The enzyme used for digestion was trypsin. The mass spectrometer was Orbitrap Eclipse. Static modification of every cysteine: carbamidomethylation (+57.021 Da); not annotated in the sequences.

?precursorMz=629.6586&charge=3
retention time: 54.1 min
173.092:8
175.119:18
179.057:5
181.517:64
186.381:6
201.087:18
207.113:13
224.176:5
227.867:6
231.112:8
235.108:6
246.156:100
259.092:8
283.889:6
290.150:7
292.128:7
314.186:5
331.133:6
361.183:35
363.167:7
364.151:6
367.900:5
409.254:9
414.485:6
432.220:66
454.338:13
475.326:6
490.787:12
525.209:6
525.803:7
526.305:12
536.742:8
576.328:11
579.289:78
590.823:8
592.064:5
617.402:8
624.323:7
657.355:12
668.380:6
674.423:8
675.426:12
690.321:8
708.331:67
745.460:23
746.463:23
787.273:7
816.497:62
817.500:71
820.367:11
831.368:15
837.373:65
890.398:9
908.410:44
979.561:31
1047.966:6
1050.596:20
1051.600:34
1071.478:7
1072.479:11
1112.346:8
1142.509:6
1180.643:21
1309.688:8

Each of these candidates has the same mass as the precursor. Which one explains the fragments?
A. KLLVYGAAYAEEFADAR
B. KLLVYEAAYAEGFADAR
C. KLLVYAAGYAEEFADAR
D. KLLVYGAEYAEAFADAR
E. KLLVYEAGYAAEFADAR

The answer is A, KLLVYGAAYAEEFADAR. In terms of matched b and y ions, the counts are 19 for A, 10 for B, 16 for C, 11 for D and 9 for E.

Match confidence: confident
Fragment annotation: internal AE-CO 173.092; y1 175.119; internal AE 201.087; internal AY-CO 207.113; b2-H2O 224.176; internal AY 235.108; y2 246.156; internal EE 259.092; y5^2+ 290.150; internal YGA 292.128; y3 361.183; internal YGAA 363.167; internal YAE 364.151; y4 432.220; b4 454.338; b10^2+ 525.803; y5 579.289; b5 617.402; b6 674.423; y6-H2O 690.321; y6 708.331; b7 745.460; b8 816.497; y7 837.373; y8-H2O 890.398; y8 908.410; b9 979.561; b10 1050.596; y9 1071.478; y10 1142.509